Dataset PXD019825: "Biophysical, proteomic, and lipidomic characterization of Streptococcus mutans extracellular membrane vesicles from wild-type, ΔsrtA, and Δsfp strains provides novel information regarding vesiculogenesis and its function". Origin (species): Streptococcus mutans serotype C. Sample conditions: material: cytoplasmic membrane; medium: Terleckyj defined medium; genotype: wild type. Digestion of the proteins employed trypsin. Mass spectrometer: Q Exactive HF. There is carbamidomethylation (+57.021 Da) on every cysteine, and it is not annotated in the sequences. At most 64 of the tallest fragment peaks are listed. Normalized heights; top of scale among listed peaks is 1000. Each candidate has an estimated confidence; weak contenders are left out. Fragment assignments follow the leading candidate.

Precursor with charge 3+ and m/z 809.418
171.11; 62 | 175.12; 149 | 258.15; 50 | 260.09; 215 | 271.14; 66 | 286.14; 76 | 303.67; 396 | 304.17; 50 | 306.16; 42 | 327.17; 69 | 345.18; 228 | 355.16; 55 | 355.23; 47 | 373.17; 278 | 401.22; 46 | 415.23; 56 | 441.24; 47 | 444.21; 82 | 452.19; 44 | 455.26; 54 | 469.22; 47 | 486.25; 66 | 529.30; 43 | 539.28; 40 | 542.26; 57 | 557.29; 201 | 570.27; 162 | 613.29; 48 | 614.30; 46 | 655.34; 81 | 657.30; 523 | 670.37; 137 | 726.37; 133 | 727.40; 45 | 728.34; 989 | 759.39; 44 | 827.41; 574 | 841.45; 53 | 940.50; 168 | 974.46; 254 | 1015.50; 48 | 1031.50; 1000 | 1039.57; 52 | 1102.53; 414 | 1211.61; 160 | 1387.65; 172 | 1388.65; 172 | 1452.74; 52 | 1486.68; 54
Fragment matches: 175.12 [y1]; 306.16 [y2]; 469.22 [y3]; 570.27 [y4]; 657.30 [y5]; 728.34 [y6]; 827.41 [y7]; 974.46 [y8]; 1031.50 [y9]; 1102.53 [y10]; 1387.65 [y13]; 260.09 [b3]; 373.17 [b4]; 486.25 [b5]; 557.29 [b6]; 670.37 [b7]; 727.40 [b8]; 841.45 [b10]; 940.50 [b11]; 1039.57 [b12]; 1211.61 [b14]; 452.19 [y3-NH3]; 355.16 [b4-H2O]; 539.28 [b6-H2O]; 345.18 [a4]; 529.30 [a6]; 171.11 [internal GI]; 258.15 [internal VAS]; 271.14 [internal GGGV]; 286.14 [internal DGI]; 304.17 [internal GFV]; 355.23 [internal GIIA]; 1388.65 [y13 13C]
Candidate: SDGIIALGGGVVGDLAGFVASTYMR, confident
Modifications: none | Chemical formula: C107H172N28O34S | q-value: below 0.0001 | Protein's organism: Streptococcus mutans | Precursor neutral mass: 2425.232 Da | Residues whose order the peaks leave open: S1-G3, G13-D14